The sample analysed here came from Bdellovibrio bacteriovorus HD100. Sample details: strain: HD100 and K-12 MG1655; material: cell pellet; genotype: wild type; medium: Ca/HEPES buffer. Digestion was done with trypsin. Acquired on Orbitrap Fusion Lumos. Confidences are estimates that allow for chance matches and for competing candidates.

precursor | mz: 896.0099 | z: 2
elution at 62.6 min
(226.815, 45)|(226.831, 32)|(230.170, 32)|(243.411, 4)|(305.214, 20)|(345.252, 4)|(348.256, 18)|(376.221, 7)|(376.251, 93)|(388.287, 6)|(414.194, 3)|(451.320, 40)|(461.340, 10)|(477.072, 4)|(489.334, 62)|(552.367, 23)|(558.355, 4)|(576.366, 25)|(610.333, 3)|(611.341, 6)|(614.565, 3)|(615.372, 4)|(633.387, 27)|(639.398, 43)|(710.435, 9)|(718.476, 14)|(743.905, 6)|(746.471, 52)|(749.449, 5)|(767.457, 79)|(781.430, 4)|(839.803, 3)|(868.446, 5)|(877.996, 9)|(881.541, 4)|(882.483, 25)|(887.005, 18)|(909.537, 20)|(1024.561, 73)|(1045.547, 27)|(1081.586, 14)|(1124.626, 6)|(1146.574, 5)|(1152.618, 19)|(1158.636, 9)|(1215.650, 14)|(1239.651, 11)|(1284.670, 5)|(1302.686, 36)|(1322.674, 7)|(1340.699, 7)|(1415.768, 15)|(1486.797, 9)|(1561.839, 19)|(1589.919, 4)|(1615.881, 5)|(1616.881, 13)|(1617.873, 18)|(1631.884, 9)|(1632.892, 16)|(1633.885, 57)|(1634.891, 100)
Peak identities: 451.320: y1, 552.367: y2, 639.398: y3, 710.435: y4, 767.457: y5, 882.483: y6, 1045.547: y7, 1158.636: y8, 1215.650: y9, 1302.686: y10, 1415.768: y11, 376.251: b1, 489.334: b2, 576.366: b3, 633.387: b4, 746.471: b5, 909.537: b6, 1024.561: b7, 1081.586: b8, 1152.618: b9, 1239.651: b10, 1340.699: b11, 749.449: y5-H2O, 1284.670: y10-H2O, 558.355: b3-H2O, 615.372: b4-H2O, 348.256: a1, 461.340: a2, 718.476: a5, 881.541: a6, 1124.626: a9, 887.005: p-H2O++, 305.214: intact tag
Sequence: (+304.21)-AISGLYDGASTK(+304.21) (almost certain)
Formula: C67[13C]14H133N15[15N]4O25
Protein match: Ribonucleoside-diphosphate reductase (nrdA, Q6MLM3)
Location: 49-60
Protein's organism: Bdellovibrio bacteriovorus
Precursor neutral mass: 1790.005 Da